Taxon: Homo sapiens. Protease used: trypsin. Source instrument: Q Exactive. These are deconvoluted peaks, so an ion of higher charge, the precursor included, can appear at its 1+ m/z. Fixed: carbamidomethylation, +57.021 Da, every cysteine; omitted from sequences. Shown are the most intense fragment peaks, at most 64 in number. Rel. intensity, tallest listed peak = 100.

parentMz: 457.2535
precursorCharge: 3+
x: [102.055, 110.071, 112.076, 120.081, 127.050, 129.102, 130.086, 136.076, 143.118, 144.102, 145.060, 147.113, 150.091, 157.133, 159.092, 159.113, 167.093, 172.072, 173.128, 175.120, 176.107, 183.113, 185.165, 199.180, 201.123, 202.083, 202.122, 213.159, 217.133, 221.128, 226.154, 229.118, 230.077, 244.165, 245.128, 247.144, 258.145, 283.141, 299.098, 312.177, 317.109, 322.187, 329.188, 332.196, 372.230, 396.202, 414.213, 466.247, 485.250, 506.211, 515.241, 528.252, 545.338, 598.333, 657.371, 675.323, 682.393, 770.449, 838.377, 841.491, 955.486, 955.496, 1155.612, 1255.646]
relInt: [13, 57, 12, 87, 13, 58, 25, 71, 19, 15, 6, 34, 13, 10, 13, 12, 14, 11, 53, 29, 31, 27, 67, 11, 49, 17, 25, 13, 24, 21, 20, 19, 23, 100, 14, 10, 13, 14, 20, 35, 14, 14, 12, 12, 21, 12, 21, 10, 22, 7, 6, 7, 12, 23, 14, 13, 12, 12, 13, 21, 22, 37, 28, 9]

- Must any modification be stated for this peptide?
  No reportable modification.

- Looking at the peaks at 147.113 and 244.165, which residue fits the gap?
  The residue matching the gap of 97.052 is proline (P), residue mass 97.053.

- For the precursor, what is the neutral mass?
  A neutral mass of 1368.739 Da follows from (m/z − 1.00728) × 3.

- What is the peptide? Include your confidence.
  LDNSVAIHYIPK - firm, 99%

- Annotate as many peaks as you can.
  244.165  y2
136.076  imm. Y
129.102  y1-H2O
110.071  imm. H
201.123  a2
147.113  y1
130.086  y1-NH3
485.250  internal AIHY
414.213  internal IHY
841.491  y7
299.098  internal DNS-H2O
226.154  y2-H2O
229.118  b2
322.187  internal AIH
657.371  y5
317.109  internal DNS
258.145  internal SVA
770.449  y6
329.188  y5^2+